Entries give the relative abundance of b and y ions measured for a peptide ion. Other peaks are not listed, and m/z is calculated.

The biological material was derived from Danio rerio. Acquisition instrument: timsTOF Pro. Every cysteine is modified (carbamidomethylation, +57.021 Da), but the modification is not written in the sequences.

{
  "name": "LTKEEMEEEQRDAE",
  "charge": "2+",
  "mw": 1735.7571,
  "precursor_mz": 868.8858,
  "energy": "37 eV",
  "msms": {"334.1245": [16, "y3"],"472.2766": [69, "b4"],"490.2256": [45, "y4"],"601.3192": [100, "b5"],"618.2842": [18, "y5"],"732.3597": [33, "b6"],"747.3268": [20, "y6"],"861.4022": [16, "b7"],"876.3694": [18, "y7"],"990.4448": [16, "b8"],"1005.4120": [16, "y8"],"1136.4524": [16, "y9"],"1247.5460": [16, "b10"]}
}

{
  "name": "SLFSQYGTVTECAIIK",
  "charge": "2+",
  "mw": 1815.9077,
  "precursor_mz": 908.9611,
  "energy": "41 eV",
  "msms": {"260.1969": [83, "y2"],"348.1918": [80, "b3"],"435.2238": [81, "b4"],"444.3181": [63, "y4"],"563.2824": [11, "b5"],"604.3487": [100, "y5"],"726.3457": [11, "b6"],"733.3913": [81, "y6"],"783.3672": [46, "b7"],"834.4390": [14, "y7"],"884.4149": [81, "b8"],"933.5074": [49, "y8"],"983.4833": [11, "b9"],"1034.5551": [60, "y9"],"1091.5765": [51, "y10"],"1254.6399": [40, "y11"],"1382.6985": [12, "y12"],"1469.7305": [14, "y13"]}
}

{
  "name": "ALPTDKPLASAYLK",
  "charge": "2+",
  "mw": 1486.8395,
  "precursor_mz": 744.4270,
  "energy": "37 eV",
  "msms": {"260.1969": [2, "y2"],"282.1812": [3, "b3"],"383.2289": [1, "b4"],"423.2602": [1, "y3"],"494.2973": [3, "y4"],"498.2558": [1, "b5"],"581.3293": [3, "y5"],"626.3508": [1, "b6"],"652.3665": [100, "y6"],"723.4036": [3, "b7"],"765.4505": [1, "y7"],"836.4876": [1, "b8"],"862.5033": [3, "y8"],"907.5247": [1, "b9"],"990.5983": [3, "y9"],"994.5568": [1, "b10"],"1065.5939": [1, "b11"],"1105.6252": [2, "y10"],"1206.6729": [2, "y11"],"1228.6572": [1, "b12"],"1303.7256": [2, "y12"],"1341.7413": [1, "b13"]}
}

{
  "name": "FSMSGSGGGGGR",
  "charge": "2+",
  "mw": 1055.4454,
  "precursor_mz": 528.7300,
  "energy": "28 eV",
  "msms": {"235.1077": [14, "b2"],"346.1833": [3, "y4"],"366.1482": [5, "b3"],"403.2048": [20, "y5"],"453.1802": [3, "b4"],"460.2263": [16, "y6"],"510.2017": [17, "b5"],"547.2583": [44, "y7"],"604.2798": [100, "y8"],"691.3118": [100, "y9"],"822.3523": [15, "y10"],"909.3843": [23, "y11"]}
}

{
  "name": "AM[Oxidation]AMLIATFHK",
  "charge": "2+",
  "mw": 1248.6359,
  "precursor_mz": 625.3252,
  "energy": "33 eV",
  "msms": {"284.1717": [52, "y2"],"290.1169": [53, "b3"],"421.1574": [96, "b4"],"431.2401": [53, "y3"],"532.2878": [87, "y4"],"534.2415": [69, "b5"],"603.3250": [12, "y5"],"647.3255": [66, "b6"],"716.4090": [100, "y6"],"718.3626": [36, "b7"],"829.4930": [28, "y7"],"960.5335": [52, "y8"],"966.4787": [24, "b9"],"1031.5707": [57, "y9"]}
}

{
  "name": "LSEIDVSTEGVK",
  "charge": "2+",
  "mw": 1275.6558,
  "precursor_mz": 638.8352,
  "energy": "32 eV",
  "msms": {"246.1812": [15, "y2"],"303.2027": [7, "y3"],"330.1660": [16, "b3"],"432.2453": [13, "y4"],"443.2500": [18, "b4"],"533.2930": [25, "y5"],"558.2770": [13, "b5"],"620.3250": [100, "y6"],"657.3454": [7, "b6"],"719.3934": [28, "y7"],"744.3774": [8, "b7"],"834.4203": [57, "y8"],"845.4251": [5, "b8"],"947.5044": [23, "y9"],"1031.4891": [5, "b10"],"1076.5470": [3, "y10"],"1163.5790": [3, "y11"]}
}

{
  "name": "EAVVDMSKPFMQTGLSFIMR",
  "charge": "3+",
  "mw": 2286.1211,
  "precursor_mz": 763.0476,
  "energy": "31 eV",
  "msms": {"201.0870": [86, "b2"],"300.1554": [96, "b3"],"306.1594": [27, "y2"],"399.2238": [79, "b4"],"419.2435": [49, "y3"],"462.7522": [65, "y8^2"],"514.2507": [49, "b5"],"526.7815": [40, "y9^2"],"566.3119": [38, "y4"],"653.3439": [100, "y5"],"714.3623": [34, "y12^2"],"732.3232": [48, "b7"],"766.4280": [38, "y6"],"778.4098": [26, "y13^2"],"821.9258": [58, "y14^2"],"823.4495": [29, "y7"],"860.4182": [12, "b8"],"887.4460": [57, "y15^2"],"924.4971": [31, "y8"],"944.9595": [65, "y16^2"],"994.4938": [43, "y17^2"],"1052.5558": [57, "y9"]}
}

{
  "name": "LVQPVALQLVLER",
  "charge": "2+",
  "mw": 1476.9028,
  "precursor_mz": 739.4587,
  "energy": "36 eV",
  "msms": {"213.1598": [19, "b2"],"304.1616": [15, "y2"],"341.2183": [100, "b3"],"417.2456": [25, "y3"],"438.2711": [8, "b4"],"516.3140": [34, "y4"],"537.3395": [3, "b5"],"608.3766": [7, "b6"],"629.3981": [44, "y5"],"721.4607": [7, "b7"],"757.4567": [40, "y6"],"849.5193": [3, "b8"],"870.5407": [75, "y7"],"941.5778": [38, "y8"],"962.6033": [1, "b9"],"1040.6462": [7, "y9"],"1061.6718": [2, "b10"],"1137.6990": [74, "y10"],"1174.7559": [2, "b11"],"1265.7576": [6, "y11"],"1364.8260": [2, "y12"]}
}

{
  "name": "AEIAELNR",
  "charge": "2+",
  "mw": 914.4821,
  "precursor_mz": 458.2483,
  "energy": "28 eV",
  "msms": {"201.0870": [31, "b2"],"289.1619": [18, "y2"],"314.1711": [11, "b3"],"385.2082": [4, "b4"],"402.2459": [29, "y3"],"514.2507": [13, "b5"],"531.2885": [71, "y4"],"602.3256": [100, "y5"],"715.4097": [66, "y6"],"844.4523": [9, "y7"]}
}

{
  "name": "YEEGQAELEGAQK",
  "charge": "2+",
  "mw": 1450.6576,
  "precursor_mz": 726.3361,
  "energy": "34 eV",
  "msms": {"275.1714": [10, "y2"],"293.1132": [53, "b2"],"346.2085": [31, "y3"],"403.2299": [66, "y4"],"422.1558": [58, "b3"],"479.1772": [19, "b4"],"532.2726": [58, "y5"],"607.2358": [44, "b5"],"645.3566": [38, "y6"],"678.2729": [6, "b6"],"774.3992": [57, "y7"],"807.3156": [9, "b7"],"845.4363": [100, "y8"],"920.3996": [16, "b8"],"973.4949": [14, "y9"],"1030.5164": [27, "y10"],"1049.4421": [11, "b9"],"1159.5590": [26, "y11"],"1288.6016": [4, "y12"]}
}

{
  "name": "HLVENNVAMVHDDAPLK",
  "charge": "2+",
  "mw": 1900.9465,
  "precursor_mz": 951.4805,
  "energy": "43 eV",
  "msms": {"251.1503": [100, "b2"],"350.2187": [11, "b3"],"357.2496": [94, "y3"],"428.2867": [29, "y4"],"479.2613": [45, "b4"],"543.3137": [12, "y5"],"593.3042": [76, "b5"],"658.3406": [60, "y6"],"707.3471": [27, "b6"],"795.3995": [86, "y7"],"806.4155": [46, "b7"],"877.4526": [37, "b8"],"894.4680": [48, "y8"],"1008.4931": [59, "b9"],"1025.5084": [31, "y9"],"1096.5455": [11, "y10"],"1107.5615": [11, "b10"],"1195.6140": [12, "y11"],"1309.6569": [24, "y12"],"1423.6998": [11, "y13"],"1545.7114": [11, "b14"],"1552.7424": [39, "y14"],"1651.8108": [13, "y15"]}
}

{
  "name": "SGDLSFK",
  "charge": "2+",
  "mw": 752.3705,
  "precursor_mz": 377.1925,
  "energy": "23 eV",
  "msms": {"294.1812": [56, "y2"],"373.1718": [100, "b4"],"381.2133": [86, "y3"],"494.2973": [49, "y4"],"609.3243": [12, "y5"],"666.3457": [65, "y6"]}
}

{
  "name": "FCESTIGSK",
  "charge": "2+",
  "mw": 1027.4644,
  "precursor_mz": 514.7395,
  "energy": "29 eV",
  "msms": {"234.1448": [36, "y2"],"291.1663": [40, "y3"],"308.1064": [23, "b2"],"404.2504": [56, "y4"],"437.1489": [25, "b3"],"505.2980": [35, "y5"],"592.3301": [54, "y6"],"625.2286": [20, "b5"],"721.3727": [100, "y7"],"881.4033": [26, "y8"],"882.3662": [8, "b8"]}
}